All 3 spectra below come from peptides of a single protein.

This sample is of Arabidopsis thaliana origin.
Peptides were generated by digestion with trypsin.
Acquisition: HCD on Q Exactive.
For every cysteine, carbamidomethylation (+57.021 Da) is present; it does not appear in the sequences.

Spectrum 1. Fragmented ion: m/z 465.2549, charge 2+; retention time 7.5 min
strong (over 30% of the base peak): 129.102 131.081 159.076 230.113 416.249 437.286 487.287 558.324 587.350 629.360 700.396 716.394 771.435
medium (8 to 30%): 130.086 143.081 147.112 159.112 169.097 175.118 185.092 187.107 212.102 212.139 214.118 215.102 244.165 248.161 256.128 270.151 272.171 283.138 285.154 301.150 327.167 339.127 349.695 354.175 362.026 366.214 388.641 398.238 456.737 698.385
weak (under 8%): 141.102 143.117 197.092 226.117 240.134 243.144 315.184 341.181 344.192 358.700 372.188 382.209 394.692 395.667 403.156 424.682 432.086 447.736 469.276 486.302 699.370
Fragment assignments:
147.112,y1
248.161,y2
416.249,y4
487.287,y5
558.324,y6
629.360,y7
315.184,y7^2
700.396,y8
771.435,y9
159.076,b2
230.113,b3
301.150,b4
372.188,b5
129.102,y1-18
130.086,y1-17
398.238,y4-18
469.276,y5-18
212.102,b3-18
283.138,b4-18
354.175,b5-18
131.081,a2
344.192,a5
456.737,precursor-17^2
141.102,internal AP-28
143.081,internal AA
169.097,internal AP
214.118,internal AAA
240.134,internal AAP
285.154,internal AAAA
341.181,internal APAT
Peptide candidates: {"SAAAAAAPATK": "firm, 99%"}

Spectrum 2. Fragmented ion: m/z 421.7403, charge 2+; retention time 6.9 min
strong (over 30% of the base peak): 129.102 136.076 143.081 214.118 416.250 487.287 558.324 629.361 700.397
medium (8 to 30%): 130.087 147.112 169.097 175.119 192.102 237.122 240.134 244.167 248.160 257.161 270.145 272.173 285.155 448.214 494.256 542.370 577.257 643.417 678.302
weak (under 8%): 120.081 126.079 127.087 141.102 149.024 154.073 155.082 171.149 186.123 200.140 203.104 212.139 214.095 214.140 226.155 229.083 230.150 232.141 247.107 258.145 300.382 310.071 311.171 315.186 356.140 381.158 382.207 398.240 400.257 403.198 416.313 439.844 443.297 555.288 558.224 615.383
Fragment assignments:
147.112,y1
248.160,y2
416.250,y4
487.287,y5
558.324,y6
629.361,y7
315.186,y7^2
700.397,y8
143.081,b2
214.118,b3
285.155,b4
129.102,y1-18
130.087,y1-17
230.150,y2-18
398.240,y4-18
186.123,a3
257.161,a4
141.102,internal AP-28
169.097,internal AP
240.134,internal AAP
270.145,internal PAT
311.171,internal AAAP
Peptide candidates: {"AAAAAAPATK": "firm, 99%"}

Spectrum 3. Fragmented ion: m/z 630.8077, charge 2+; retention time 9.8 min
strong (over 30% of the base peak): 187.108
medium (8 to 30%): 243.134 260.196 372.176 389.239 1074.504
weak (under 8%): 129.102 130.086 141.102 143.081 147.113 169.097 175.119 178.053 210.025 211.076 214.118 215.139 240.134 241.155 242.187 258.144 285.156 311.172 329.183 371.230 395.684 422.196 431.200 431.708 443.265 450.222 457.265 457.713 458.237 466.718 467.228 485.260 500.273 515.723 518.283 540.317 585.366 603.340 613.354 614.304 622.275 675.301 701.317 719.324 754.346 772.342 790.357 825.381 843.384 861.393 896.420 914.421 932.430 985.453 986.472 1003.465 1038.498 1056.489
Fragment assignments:
187.108,y2
258.144,y3
329.183,b3
719.324,b7
790.357,b8
395.684,b8^2
861.393,b9
431.200,b9^2
932.430,b10
466.718,b10^2
1003.465,b11
1074.504,b12
169.097,y2-18
240.134,y3-18
311.172,b3-18
772.342,b8-18
843.384,b9-18
422.196,b9-18^2
914.421,b10-18
457.713,b10-18^2
985.453,b11-18
1056.489,b12-18
143.081,internal AA
214.118,internal AAA
285.156,internal AAAA
Peptide candidates: {"AEKTDSSAAAAAAP": "firm, 99%"}

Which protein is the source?
Photosystem I reaction center subunit II-1, chloroplastic (psaD1, Q9S7H1).

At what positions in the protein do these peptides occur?
AEKTDSSAAAAAAP (45-58), SAAAAAAPATK (51-61), AAAAAAPATK (52-61).

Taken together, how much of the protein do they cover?
They cover 8% of the protein, 17 of its 208 residues.